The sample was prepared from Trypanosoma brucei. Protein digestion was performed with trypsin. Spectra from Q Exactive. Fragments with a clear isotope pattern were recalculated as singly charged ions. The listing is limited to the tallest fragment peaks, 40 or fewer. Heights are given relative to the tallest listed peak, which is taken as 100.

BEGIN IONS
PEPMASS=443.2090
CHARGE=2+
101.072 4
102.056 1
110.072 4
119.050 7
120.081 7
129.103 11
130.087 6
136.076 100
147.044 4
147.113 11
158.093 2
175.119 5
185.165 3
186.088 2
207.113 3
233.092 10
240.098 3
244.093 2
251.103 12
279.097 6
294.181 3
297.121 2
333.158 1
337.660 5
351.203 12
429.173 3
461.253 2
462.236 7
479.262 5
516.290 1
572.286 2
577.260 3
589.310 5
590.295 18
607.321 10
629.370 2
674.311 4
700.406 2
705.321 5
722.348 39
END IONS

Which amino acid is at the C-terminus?
K (lysine).

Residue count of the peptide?
Its length is 7 residues.

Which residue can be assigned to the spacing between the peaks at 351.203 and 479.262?
The gap amounts to 128.059; the matching residue is glutamine (Q) at residue mass 128.059.

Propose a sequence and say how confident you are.
YDQQGFK
ID confidence: secure, 99%

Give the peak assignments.
immonium Q	101.072
immonium F	120.081
y(1)-H2O	129.103
y(1)-NH3	130.087
immonium Y	136.076
y(1)	147.113
internal-QG-CO	158.093
internal-QG	186.088
internal-DQ	244.093
a(2)	251.103
b(2)	279.097
y(2)	294.181
internal-QGF	333.158
y(3)	351.203
internal-DQQG	429.173
y(4)-H2O	461.253
y(4)-NH3	462.236
y(4)	479.262
y(5)-NH3	590.295
y(5)	607.321
y(6)-NH3	705.321
y(6)	722.348

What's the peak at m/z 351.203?
What appears at m/z 351.203 is y(3), namely the last 3 residues (GFK), charge 1+.

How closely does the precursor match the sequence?
The calculated m/z equals 443.2087; accordingly, the error equals +0.7 ppm.